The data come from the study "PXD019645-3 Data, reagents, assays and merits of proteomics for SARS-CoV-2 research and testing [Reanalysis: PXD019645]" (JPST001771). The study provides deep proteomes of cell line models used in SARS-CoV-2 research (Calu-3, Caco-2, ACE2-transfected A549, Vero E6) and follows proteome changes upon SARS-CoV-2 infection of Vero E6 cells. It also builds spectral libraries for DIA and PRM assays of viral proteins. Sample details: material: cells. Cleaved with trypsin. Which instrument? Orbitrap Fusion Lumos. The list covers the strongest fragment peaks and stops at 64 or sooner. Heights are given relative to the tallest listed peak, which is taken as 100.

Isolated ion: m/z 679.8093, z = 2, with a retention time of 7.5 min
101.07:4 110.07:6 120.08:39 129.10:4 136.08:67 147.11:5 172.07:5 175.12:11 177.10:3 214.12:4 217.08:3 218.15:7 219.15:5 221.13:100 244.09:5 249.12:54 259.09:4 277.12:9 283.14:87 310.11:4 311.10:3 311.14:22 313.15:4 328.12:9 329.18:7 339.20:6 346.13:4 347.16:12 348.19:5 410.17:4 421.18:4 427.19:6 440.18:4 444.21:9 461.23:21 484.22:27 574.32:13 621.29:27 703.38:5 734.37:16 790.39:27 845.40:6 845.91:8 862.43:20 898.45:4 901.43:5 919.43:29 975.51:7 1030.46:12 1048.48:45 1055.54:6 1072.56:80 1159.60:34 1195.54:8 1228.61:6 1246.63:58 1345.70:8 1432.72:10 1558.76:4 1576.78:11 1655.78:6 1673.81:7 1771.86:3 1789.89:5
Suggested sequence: YFEESEINEAK
Estimated confidence: confident
Runners-up: none close
PTMs: none | Chemical formula: C60H87N13O23 | Calculated mass: 1357.6038 Da | Explained intensity: 39% | Bond coverage: 8 of 10 | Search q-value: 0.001
Peak assignments: 147.11 y_1 +K, 218.15 y_2 +A, 461.23 y_4 +NE, 574.32 y_5 +I, 790.39 y_7 +SE, 919.43 y_8 +E, 1048.48 y_9 +E, 1195.54 y_10 +F, 311.14 b_2 +YF, 440.18 b_3 +E, 129.10 y_1-H2O, 329.18 y_3-H2O, 444.21 y_4-NH3, 901.43 y_8-H2O, 1030.46 y_9-H2O, 283.14 a_2, 120.08 F immonium, 136.08 Y immonium